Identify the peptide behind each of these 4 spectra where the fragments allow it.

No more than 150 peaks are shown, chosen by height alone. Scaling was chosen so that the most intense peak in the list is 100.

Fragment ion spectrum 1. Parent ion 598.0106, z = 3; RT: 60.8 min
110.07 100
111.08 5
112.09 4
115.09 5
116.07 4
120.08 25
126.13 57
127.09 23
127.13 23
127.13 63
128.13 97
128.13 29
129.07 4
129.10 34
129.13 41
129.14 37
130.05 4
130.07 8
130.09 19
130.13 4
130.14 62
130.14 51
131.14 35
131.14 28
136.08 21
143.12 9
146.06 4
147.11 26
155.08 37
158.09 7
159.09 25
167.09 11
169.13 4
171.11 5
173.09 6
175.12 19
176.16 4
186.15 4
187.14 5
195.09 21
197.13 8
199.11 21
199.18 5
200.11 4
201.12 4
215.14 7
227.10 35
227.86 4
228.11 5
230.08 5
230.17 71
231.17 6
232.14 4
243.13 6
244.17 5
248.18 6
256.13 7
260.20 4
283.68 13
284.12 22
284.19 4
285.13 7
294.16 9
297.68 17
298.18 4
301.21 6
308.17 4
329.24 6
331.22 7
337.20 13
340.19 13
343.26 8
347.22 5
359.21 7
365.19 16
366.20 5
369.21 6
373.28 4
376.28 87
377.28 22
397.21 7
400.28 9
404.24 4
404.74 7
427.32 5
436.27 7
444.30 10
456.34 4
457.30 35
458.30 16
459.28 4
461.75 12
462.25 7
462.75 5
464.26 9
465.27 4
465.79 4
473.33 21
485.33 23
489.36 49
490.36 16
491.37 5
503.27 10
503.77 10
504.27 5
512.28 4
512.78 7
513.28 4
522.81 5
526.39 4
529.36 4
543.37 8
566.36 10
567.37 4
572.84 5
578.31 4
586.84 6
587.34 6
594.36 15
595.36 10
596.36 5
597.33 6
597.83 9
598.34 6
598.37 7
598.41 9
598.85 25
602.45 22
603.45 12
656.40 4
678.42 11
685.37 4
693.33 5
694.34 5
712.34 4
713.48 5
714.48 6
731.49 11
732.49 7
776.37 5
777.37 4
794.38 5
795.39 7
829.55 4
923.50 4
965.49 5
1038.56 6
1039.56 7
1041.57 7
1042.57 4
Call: AVGHVNDTLGPELIK(+229.16), probability 99%
PTMs: a TMT 6/10/11-plex tag on K15
Theoretical neutral mass: 1791.0093 Da
Backbone bonds with an ion: 10 of 14
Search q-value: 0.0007
Measured neutral mass: 1791.010 Da
Assignments: y1 (376.28); y2 (489.36); y3 (602.45); y4 (731.49); b2 (171.11); b4 (365.19); b5 (464.26); b6 (578.31); b7 (693.33); b8 (794.38); y4-H2O (713.48); b8-H2O (776.37); a2 (143.12); a4 (337.20); a5 (436.27); int(GPE) (284.12); int(VGH) (294.16); int(PEL) (340.19); int(TLGP) (369.21); int(LGPE) (397.21); immonium H (110.07); whole tag (230.17); reporter (126.13); reporter (127.13); reporter (127.13); reporter (128.13); reporter (128.13); reporter (129.13); reporter (129.14); reporter (130.13); reporter (130.14); reporter (130.14); reporter (131.14); reporter (131.14); immonium H 13C (111.08); whole tag 13C (231.17); int(GPE) 13C (285.13); b4 13C (366.20); y1 13C (377.28); b5 13C (465.27); y2 13C (490.36); y2 13C2 (491.37); y3 13C (603.45); b7 13C (694.34); y4 13C (732.49); b8-H2O 13C (777.37)

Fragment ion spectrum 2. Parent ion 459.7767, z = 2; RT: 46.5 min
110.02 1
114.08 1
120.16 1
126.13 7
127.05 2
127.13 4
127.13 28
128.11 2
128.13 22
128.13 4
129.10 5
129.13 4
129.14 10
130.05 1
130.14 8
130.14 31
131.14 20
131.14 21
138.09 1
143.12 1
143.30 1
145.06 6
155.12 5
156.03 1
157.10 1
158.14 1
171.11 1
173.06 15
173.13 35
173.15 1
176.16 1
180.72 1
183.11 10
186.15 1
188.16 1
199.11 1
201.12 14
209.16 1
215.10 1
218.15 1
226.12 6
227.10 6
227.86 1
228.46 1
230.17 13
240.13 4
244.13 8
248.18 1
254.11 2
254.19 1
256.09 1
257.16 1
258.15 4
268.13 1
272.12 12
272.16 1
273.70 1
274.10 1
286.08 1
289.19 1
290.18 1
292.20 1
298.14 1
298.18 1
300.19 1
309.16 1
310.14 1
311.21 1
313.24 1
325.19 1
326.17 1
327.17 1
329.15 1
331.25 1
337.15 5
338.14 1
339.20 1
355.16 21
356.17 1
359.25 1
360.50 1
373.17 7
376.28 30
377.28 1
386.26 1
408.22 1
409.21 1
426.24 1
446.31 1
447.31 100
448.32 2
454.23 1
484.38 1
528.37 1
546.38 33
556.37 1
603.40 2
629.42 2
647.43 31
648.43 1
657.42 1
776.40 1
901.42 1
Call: DGVTVAK(+229.16), probability 98%
PTMs: a TMT 6/10/11-plex tag on K7
Theoretical neutral mass: 917.5385 Da
Backbone bonds with an ion: 5 of 6
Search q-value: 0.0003
Measured neutral mass: 917.539 Da
Assignments: y1 (376.28); y2 (447.31); y3 (546.38); y4 (647.43); b2 (173.06); b3 (272.12); b4 (373.17); y1-NH3 (359.25); y3-H2O (528.37); y4-H2O (629.42); b3-H2O (254.11); b4-H2O (355.16); b5-H2O (454.23); a2 (145.06); a3 (244.13); int(GV-CO) (129.10); int(VA-CO) (143.12); int(GV) (157.10); int(VA) (171.11); int(VT-CO) (173.13); int(VT-H2O) (183.11); int(VT) (201.12); int(GVT-H2O) (240.13); int(GVT) (258.15); int(TVA) (272.16); int(VTV) (300.19); whole tag (230.17); reporter (126.13); reporter (127.13); reporter (127.13); reporter (128.13); reporter (128.13); reporter (129.13); reporter (129.14); reporter (130.14); reporter (130.14); reporter (131.14); reporter (131.14); b4-H2O 13C (356.17); y1 13C (377.28); y2 13C (448.32); y4 13C (648.43)

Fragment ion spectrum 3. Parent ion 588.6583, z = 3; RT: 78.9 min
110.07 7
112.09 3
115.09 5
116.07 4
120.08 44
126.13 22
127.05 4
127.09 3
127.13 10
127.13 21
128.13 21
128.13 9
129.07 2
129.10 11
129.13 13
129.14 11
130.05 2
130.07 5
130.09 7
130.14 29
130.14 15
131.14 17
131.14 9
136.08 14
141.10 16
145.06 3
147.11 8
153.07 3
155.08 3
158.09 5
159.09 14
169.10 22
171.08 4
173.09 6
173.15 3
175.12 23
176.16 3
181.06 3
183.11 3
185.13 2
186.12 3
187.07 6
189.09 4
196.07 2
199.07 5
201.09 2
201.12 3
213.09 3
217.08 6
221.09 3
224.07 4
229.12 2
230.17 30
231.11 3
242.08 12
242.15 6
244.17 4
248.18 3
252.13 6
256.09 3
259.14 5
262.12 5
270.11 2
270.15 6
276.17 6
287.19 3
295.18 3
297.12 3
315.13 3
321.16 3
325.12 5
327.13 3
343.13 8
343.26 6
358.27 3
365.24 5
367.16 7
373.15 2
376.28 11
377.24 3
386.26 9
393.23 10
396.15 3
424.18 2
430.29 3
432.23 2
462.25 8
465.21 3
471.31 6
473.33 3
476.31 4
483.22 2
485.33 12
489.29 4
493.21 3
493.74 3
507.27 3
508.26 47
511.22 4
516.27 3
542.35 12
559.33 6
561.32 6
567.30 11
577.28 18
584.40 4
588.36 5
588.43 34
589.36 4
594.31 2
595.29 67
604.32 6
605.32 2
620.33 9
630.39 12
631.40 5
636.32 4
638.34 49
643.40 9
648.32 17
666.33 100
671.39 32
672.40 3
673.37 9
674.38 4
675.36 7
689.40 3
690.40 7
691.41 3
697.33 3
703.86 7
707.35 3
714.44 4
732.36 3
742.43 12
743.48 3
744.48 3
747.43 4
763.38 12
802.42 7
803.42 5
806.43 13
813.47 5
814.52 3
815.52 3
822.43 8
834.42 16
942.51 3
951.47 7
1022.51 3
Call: (+229.16)-LSENEM(+15.99)ALGALLTR with an M+1 precursor, probability 90%
PTMs: a TMT 6/10/11-plex tag on the N-terminus and oxidation on M6
Theoretical neutral mass: 1761.9498 Da
Backbone bonds with an ion: 11 of 13
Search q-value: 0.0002
Measured neutral mass: 1762.953 Da (M+1 peak)
Assignments: y1 (175.12); y2 (276.17); y5(2+) (287.19); y6 (630.39); y7 (743.48); y8 (814.52); b1 (343.26); b2 (430.29); b3 (559.33); b4 (673.37); b5 (802.42); y1-NH3 (158.09); y2-NH3 (259.14); y3-H2O(2+) (186.12); y11-NH3(2+) (594.31); immonium R-NH3 (112.09); whole tag (230.17); reporter (126.13); reporter (127.13); reporter (127.13); reporter (128.13); reporter (128.13); reporter (129.13); reporter (129.14); reporter (130.14); reporter (130.14); reporter (131.14); reporter (131.14); y6 13C (631.40); b4 13C (674.38); y7 13C (744.48); b5 13C (803.42); y8 13C (815.52)

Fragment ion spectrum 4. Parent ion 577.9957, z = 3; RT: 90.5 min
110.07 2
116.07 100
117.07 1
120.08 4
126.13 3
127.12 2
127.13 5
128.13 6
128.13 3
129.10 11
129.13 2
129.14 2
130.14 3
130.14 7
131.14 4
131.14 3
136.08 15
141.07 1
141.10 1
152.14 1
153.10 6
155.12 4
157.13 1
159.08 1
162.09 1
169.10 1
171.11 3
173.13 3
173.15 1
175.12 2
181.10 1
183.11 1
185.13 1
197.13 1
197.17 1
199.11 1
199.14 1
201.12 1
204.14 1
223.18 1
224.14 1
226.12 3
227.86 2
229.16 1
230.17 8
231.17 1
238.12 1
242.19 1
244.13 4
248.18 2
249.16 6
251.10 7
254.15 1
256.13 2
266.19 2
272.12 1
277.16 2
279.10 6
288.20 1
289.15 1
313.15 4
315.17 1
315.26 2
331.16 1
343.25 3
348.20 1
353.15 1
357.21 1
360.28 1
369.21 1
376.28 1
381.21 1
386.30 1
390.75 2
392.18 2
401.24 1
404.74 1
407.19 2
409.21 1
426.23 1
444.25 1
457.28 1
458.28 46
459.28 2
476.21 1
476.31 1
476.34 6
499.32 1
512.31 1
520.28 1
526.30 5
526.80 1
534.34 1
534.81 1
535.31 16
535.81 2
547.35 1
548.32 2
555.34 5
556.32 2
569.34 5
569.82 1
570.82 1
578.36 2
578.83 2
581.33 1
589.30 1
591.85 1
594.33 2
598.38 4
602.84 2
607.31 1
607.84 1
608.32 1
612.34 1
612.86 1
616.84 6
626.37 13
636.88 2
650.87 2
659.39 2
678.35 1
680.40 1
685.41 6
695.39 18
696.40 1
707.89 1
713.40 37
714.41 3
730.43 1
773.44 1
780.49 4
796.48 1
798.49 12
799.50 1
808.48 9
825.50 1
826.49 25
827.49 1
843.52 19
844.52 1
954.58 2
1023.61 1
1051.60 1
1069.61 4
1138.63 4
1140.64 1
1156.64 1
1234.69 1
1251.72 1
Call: LDPASIK(+229.16)DYLASIP, probability 65%
Measured neutral mass: 1730.965 Da
Assignments: y1 (116.07); y2 (229.16); b7 (954.58); b8 (1069.61); b8(2+) (535.31); b9(2+) (616.84); y4-H2O (369.21); y10-H2O(2+) (659.39); y11-NH3(2+) (695.39); b8-H2O (1051.60); b8-H2O(2+) (526.30); b9-H2O(2+) (607.84); b9-NH3(2+) (608.32); a2 (201.12); int(PAS-H2O) (238.12); int(PAS) (256.13); int(DYL) (392.18); immonium Y (136.08); whole tag (230.17); reporter (126.13); reporter (127.12); reporter (127.13); reporter (128.13); reporter (128.13); reporter (129.13); reporter (129.14); reporter (130.14); reporter (130.14); reporter (131.14); reporter (131.14); y1 13C (117.07); whole tag 13C (231.17); b8-H2O(2+) 13C (526.80); b8(2+) 13C (535.81)

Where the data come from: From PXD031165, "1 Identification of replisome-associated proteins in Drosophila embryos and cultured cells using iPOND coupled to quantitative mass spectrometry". Taxon: Drosophila melanogaster. iPOND (isolation of proteins on nascent DNA) coupled to TMT quantitative proteomics was used to identify replication fork-associated proteins in post-MZT Drosophila embryos and cultured S2 cells. EdU pulse-labelled samples were compared with thymidine chase controls across biological replicates multiplexed in one TMT experiment per system. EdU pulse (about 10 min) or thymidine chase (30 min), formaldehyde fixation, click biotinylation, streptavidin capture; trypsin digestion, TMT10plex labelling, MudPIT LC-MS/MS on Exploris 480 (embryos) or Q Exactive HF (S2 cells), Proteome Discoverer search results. Conditions of this sample: extract: iPOND streptavidin pull-down of EdU-labelled nascent chromatin; multiplexed conditions: EdU pulse and thymidine chase replicates. Digested with trypsin. Spectra were acquired by HCD fragmentation.